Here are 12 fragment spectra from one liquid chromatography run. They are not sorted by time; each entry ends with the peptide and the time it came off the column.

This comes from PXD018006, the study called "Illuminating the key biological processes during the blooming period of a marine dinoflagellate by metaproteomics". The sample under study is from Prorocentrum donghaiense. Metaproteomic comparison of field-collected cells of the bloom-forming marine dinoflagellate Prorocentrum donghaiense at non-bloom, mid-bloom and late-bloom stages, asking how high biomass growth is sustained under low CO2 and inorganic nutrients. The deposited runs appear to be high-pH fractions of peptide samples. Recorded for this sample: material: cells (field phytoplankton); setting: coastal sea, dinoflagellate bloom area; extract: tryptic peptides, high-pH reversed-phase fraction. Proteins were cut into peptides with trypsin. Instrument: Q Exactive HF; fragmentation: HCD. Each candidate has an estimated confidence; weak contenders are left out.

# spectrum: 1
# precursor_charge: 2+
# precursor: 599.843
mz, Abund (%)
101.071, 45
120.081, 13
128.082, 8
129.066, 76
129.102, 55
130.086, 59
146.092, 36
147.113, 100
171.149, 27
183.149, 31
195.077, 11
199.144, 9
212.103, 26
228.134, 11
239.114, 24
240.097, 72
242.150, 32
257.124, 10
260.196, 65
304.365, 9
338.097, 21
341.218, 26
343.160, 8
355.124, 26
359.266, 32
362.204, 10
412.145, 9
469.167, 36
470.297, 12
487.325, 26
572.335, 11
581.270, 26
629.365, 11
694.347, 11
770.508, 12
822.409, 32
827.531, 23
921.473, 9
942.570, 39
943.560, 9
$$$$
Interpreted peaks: y1 = 147.113; y2 = 260.196; y3 = 359.266; y4 = 487.325; y7 = 770.508; y8 = 827.531; y9 = 942.570; b2 = 257.124; y1-H2O = 129.102; y1-NH3 = 130.086; y4-NH3 = 470.297; b2-H2O = 239.114; b2-NH3 = 240.097; b3-NH3 = 355.124; b4-NH3 = 412.145; b5-NH3 = 469.167; b6-H2O = 581.270; b7-H2O = 694.347; b8-H2O = 822.409; b9-H2O = 921.473; a1 = 101.071; int(QV) = 228.134; int(IQ) = 242.150; int(IQV) = 341.218; int(DGGI) = 343.160
Top hit: QQDGGIIQVLK, 99%
tR = 33.4 min

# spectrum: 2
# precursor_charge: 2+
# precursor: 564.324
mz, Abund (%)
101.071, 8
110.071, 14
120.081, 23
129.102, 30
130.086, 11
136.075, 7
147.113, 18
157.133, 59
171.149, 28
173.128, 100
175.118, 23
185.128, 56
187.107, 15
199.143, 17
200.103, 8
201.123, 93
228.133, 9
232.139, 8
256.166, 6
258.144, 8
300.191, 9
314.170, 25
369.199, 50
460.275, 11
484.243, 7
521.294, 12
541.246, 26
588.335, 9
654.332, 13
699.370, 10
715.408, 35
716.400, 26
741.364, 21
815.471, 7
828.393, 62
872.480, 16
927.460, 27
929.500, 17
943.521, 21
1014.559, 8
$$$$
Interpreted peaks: y1 = 147.113; y4 = 460.275; y5 = 588.335; y6 = 716.400; y7 = 815.471; y8 = 872.480; y9 = 943.521; y10 = 1014.559; b2 = 185.128; b3 = 256.166; y1-H2O = 129.102; y1-NH3 = 130.086; y2-H2O = 258.144; y6-NH3 = 699.370; a2 = 157.133; int(AAG) = 200.103; int(AGV) = 228.133; int(AIE) = 314.170; Q immonium = 101.071
Top hit: LAAGVQQAIEK, 99%
tR = 21.7 min

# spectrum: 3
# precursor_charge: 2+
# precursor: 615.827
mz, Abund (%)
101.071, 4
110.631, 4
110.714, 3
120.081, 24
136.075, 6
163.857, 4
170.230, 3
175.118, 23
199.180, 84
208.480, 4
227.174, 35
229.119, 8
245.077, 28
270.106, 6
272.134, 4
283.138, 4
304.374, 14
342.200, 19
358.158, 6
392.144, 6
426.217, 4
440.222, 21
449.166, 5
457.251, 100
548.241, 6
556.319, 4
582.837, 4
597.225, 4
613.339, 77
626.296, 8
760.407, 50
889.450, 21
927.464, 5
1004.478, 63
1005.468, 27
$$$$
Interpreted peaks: y1 = 175.118; y4 = 457.251; y5 = 556.319; y6 = 613.339; y7 = 760.407; y8 = 889.450; y9 = 1004.478; b2 = 227.174; b3 = 342.200; y2-NH3 = 272.134; y4-NH3 = 440.222; a2 = 199.180; int(LD) = 229.119; int(DE) = 245.077; int(PAN) = 283.138; int(LDE) = 358.158; int(DEF) = 392.144; int(DEFG) = 449.166; F immonium = 120.081
Top hit: LLDEFGVPANR, 99%
tR = 34.0 min

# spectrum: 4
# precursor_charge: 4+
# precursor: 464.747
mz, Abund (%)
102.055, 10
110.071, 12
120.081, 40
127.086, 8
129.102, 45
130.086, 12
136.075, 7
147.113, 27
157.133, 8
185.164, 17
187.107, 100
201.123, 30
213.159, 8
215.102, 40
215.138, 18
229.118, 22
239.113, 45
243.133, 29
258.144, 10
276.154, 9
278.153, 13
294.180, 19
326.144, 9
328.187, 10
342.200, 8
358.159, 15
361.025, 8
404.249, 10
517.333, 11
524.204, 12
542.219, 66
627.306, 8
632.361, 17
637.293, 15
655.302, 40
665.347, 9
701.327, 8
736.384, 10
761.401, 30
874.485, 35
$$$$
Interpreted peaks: y1 = 147.113; y2 = 276.154; y3 = 404.249; y4 = 517.333; y5 = 632.361; y6 = 761.401; y7 = 874.485; b2 = 239.113; b3 = 326.144; y1-H2O = 129.102; y1-NH3 = 130.086; y2-H2O = 258.144; int(DIL) = 342.200; int(LED) = 358.159; E immonium = 102.055; H immonium = 110.071
Top hit: THSSDILDLLEDLKEK, 99%
tR = 47.7 min

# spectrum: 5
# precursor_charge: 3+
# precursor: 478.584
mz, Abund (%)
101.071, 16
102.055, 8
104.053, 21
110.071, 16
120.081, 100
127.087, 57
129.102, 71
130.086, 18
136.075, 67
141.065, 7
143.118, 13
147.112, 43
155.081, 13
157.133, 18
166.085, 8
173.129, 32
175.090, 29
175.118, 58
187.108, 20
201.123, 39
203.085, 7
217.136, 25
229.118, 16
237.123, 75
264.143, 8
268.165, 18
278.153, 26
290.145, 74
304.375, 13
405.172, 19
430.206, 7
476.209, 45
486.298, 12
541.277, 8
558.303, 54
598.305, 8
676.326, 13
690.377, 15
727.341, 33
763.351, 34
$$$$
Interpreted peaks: y1 = 175.118; y2 = 290.145; y3 = 405.172; y4 = 476.209; y6 = 676.326; y7 = 763.351; b5 = 558.303; y8-NH3 2+ = 430.206; b5-NH3 = 541.277; F immonium = 120.081
Top hit: KPANFISSIADDR, 99%
tR = 31.1 min

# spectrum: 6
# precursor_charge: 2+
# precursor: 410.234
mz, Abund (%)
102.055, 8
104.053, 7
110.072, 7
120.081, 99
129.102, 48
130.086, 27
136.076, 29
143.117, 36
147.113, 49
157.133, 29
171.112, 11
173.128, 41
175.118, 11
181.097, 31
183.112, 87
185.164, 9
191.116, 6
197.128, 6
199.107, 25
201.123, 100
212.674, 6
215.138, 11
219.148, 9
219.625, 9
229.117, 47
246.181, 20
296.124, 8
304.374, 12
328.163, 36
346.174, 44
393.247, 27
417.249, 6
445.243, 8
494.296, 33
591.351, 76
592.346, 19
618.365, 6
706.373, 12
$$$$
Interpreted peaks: y1 = 147.113; y2 = 246.181; y3 = 393.247; y4 = 494.296; y5 = 591.351; y6 = 706.373; b2 = 229.117; y1-H2O = 129.102; y1-NH3 = 130.086; a2 = 201.123; int(PT-CO) = 171.112; int(PT-H2O) = 181.097; int(PT) = 199.107; int(PTF-H2O) = 328.163; int(PTF) = 346.174; int(PTFV) = 445.243; F immonium = 120.081
Top hit: LDPTFVK, 99%
tR = 24.0 min

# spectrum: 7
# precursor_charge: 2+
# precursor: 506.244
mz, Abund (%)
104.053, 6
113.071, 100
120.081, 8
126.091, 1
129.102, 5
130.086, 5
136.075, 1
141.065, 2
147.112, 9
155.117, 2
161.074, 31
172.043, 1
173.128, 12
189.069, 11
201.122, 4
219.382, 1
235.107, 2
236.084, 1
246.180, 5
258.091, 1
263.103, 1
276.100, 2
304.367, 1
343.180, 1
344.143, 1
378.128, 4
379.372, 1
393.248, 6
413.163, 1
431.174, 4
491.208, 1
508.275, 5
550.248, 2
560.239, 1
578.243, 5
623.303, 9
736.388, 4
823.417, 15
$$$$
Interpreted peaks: y1 = 147.112; y2 = 246.180; y3 = 393.248; y4 = 508.275; y5 = 623.303; y6 = 736.388; y7 = 823.417; b2 = 189.069; b3 = 276.100; y1-H2O = 129.102; y1-NH3 = 130.086; b3-H2O = 258.091; a2 = 161.074; int(SI-CO) = 173.128; int(SI) = 201.122; int(DF-CO) = 235.107; int(DF) = 263.103; int(IDD) = 344.143; int(DDF) = 378.128; int(SIDD) = 431.174; M immonium = 104.053; F immonium = 120.081
Top hit: GMSIDDFVK, 99%
tR = 37.7 min

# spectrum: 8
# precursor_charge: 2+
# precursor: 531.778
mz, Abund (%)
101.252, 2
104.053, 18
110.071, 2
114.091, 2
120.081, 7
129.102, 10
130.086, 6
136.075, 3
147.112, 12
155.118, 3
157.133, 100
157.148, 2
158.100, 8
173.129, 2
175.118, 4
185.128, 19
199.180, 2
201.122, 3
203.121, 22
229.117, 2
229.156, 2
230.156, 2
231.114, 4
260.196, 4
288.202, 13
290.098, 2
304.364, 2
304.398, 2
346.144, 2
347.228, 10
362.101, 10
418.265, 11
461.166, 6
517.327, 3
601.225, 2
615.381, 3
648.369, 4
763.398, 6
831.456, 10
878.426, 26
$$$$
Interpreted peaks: y1 = 147.112; y2 = 260.196; y3 = 347.228; y4 = 418.265; y5 = 517.327; y6 = 648.369; y7 = 763.398; y8 = 878.426; b2 = 185.128; y1-H2O = 129.102; y1-NH3 = 130.086; a2 = 157.133; int(SL-CO) = 173.129; int(SL) = 201.122; int(MV-CO) = 203.121; int(ID) = 229.117; int(MV) = 231.114; int(DMV) = 346.144; int(DDM) = 362.101; int(DDMV) = 461.166; M immonium = 104.053
Top hit: AIDDMVASLK, 99%
tR = 34.8 min

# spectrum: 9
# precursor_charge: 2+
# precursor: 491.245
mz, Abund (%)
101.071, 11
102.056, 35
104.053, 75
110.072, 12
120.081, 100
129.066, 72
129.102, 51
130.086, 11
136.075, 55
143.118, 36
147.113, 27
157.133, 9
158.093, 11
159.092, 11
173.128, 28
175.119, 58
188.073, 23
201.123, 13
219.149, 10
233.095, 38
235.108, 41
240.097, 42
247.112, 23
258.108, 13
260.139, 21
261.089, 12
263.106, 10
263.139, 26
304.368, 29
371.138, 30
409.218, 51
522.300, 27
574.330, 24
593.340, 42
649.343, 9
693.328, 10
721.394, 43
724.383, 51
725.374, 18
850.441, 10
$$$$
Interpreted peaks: y1 = 175.119; y3 = 409.218; y4 = 522.300; y5 = 593.340; y6 = 724.383; b2 = 258.108; y1-NH3 = 158.093; b2-H2O = 240.097; b3-H2O = 371.138; a1 = 102.056; int(FS) = 235.108; Q immonium = 101.071; M immonium = 104.053; F immonium = 120.081
Top hit: EQMAIFSR, 99%
tR = 29.3 min

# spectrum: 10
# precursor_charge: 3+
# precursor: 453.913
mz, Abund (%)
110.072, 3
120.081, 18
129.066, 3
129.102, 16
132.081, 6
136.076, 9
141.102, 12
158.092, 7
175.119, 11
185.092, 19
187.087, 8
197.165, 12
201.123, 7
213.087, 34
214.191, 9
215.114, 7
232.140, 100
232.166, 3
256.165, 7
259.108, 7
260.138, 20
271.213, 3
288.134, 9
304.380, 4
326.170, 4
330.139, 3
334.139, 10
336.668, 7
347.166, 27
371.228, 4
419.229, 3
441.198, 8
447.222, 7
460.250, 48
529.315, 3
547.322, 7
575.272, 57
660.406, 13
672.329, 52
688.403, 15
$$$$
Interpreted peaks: y1 = 175.119; y2 = 232.140; y3 = 347.166; y4 = 460.250; y5 = 575.272; y6 = 672.329; y6 2+ = 336.668; b3 = 371.228; b6 = 688.403; y1-NH3 = 158.092; y2-NH3 = 215.114; y3-NH3 = 330.139; a2 = 214.191; a6 = 660.406; int(PD-CO) = 185.092; int(PD) = 213.087; int(LPD) = 326.170; int(EFG) = 334.139; int(PDLD) = 441.198; int(IEFG) = 447.222; F immonium = 120.081
Top hit: KIEFGLPDLDGR, 99%
tR = 38.7 min

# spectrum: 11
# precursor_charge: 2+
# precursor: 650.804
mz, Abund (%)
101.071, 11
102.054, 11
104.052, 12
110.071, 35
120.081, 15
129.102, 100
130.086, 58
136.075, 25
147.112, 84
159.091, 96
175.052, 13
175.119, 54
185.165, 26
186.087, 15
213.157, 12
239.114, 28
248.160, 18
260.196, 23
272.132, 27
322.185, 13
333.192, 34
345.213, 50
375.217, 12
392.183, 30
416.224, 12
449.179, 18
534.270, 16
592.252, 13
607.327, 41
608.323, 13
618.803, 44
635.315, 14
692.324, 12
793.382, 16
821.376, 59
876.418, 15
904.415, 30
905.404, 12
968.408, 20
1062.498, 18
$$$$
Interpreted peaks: y1 = 147.112; y2 = 333.192; b2 = 272.132; b4 = 534.270; b5 = 635.315; b6 = 692.324; b7 = 821.376; b8 = 968.408; y1-H2O = 129.102; y1-NH3 = 130.086; y4-NH3 = 592.252; b8-CH4SO = 904.415; a7 = 793.382; precursor-CH4SO 2+ = 618.803; E immonium = 102.054; M immonium = 104.052; Y immonium = 136.075; W immonium = 159.091
Top hit: RDYVTGEM[+15.9949]WK, 99%
tR = 21.0 min

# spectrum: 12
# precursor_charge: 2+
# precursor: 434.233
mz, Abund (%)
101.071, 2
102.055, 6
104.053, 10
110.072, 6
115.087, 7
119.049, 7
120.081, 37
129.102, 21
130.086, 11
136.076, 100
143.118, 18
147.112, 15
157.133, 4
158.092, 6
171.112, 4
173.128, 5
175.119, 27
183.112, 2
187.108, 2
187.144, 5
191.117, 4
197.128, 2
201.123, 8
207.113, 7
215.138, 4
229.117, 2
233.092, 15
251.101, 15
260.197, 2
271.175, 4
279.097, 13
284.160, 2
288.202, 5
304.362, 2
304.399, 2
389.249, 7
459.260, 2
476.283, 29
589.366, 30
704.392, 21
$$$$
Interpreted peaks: y1 = 175.119; y2 = 288.202; y3 = 389.249; y4 = 476.283; y5 = 589.366; y6 = 704.392; b2 = 279.097; y1-NH3 = 158.092; y2-NH3 = 271.175; y4-NH3 = 459.260; a2 = 251.101; int(IS-CO) = 173.128; int(IS-H2O) = 183.112; int(TL-CO) = 187.144; int(TL-H2O) = 197.128; int(IS) = 201.123; int(TL) = 215.138; int(DI) = 229.117; Y immonium = 136.076
Top hit: YDISTLR, 99%
tR = 25.5 min